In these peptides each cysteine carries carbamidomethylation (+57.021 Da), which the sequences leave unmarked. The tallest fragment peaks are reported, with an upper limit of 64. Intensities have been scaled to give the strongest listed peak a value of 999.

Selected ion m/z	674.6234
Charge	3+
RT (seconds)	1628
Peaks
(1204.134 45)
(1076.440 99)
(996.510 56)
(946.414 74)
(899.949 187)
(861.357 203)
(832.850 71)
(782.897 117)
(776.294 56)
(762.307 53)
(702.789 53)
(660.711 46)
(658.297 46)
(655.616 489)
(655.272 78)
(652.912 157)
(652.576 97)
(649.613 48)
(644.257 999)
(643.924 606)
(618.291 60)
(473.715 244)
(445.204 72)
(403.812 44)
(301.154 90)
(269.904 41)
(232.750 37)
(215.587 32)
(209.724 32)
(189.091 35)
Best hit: NSVPTSQCSDPCAPNEMK, probability 60%
Neutral mass: 2020.848 Da
Peaks accounted for:
301.154,b(3)
473.715,y(8)++
618.291,y(5)
762.307,y(13)++
861.357,y(15)++
946.414,y(8)
1076.440,b(10)

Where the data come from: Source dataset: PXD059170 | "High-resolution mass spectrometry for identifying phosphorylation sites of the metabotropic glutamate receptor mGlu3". Sample source (organism): Homo sapiens. Experimental condition: strain: HEK293F; material: purified mGlu3-beta-arrestin1-scFv30 protein complex; genotype: co-expression of FLAG-mGlu3, beta-arrestin1-scFv30 and GRK2; medium: SMM293-TII expression medium; time: 48 h post-transfection; extract: Fe-NTA phosphopeptide enrichment of tryptic digest. Proteolysis was carried out with trypsin. The mass spectrometer used was Orbitrap Fusion, with CID as the fragmentation method.